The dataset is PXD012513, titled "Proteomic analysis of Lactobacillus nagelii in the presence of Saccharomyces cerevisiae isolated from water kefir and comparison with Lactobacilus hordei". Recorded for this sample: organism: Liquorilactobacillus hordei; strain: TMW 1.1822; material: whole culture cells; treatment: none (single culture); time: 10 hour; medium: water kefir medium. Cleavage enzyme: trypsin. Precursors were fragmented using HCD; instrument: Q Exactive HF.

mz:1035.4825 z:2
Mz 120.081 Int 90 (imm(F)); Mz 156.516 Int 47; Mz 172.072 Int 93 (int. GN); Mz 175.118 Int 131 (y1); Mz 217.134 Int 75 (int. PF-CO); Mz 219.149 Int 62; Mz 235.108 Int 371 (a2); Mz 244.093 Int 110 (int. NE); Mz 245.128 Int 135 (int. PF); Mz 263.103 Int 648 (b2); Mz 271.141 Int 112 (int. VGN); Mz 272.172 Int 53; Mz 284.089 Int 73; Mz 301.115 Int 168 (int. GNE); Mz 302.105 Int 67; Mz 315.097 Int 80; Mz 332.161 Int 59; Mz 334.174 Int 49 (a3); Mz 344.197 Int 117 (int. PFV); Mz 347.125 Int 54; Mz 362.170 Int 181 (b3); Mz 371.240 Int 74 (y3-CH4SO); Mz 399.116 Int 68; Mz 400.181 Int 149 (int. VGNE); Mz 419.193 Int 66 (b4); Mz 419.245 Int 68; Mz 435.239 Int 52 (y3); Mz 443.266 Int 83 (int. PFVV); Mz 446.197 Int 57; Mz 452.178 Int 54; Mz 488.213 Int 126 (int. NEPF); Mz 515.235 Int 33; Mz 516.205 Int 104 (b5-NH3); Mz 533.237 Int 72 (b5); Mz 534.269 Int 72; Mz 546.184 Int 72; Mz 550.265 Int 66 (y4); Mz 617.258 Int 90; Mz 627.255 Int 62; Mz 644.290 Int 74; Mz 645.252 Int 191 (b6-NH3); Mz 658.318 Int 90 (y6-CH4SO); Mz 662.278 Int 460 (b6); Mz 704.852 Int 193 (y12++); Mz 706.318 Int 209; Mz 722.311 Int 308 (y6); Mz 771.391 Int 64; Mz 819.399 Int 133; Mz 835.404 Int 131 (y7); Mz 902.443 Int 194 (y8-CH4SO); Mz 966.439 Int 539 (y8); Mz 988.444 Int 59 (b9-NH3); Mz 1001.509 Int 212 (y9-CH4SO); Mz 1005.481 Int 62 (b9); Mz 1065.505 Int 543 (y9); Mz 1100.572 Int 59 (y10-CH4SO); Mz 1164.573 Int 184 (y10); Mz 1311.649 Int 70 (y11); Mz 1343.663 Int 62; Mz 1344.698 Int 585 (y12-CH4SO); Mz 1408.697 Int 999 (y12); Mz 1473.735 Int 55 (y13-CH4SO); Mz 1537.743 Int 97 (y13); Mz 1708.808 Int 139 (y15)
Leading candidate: DFVGNEPFVVMLGDDLM[Oxidation]R [uncertain, 50%] or DFVGNEPFVVM[Oxidation]LGDDLMR [uncertain, 50%]
Positional isomers that this scan does not fully resolve.
Precursor neutral mass: 2068.950 Da